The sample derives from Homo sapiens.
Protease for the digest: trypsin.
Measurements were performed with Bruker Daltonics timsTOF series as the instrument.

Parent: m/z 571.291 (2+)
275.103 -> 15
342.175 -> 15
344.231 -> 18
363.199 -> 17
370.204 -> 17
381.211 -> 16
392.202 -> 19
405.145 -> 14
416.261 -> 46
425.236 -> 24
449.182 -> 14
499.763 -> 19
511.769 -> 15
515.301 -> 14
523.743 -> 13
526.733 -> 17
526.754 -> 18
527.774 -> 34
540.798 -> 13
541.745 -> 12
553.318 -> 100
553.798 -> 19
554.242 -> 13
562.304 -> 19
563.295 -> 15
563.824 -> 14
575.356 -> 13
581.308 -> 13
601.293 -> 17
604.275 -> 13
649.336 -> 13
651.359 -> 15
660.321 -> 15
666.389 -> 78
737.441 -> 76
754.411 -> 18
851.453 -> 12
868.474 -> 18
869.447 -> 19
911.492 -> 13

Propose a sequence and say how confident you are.
SGEMALHVAAR - confident

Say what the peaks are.
553.318 y5
737.441 y7
416.261 y4
527.774 y10++
868.474 y8
405.145 b4
851.453 y8-NH3

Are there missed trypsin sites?
Missed sites: 0.

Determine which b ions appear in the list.
b4.

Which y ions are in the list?
y4, y5, y7, y8 and y10.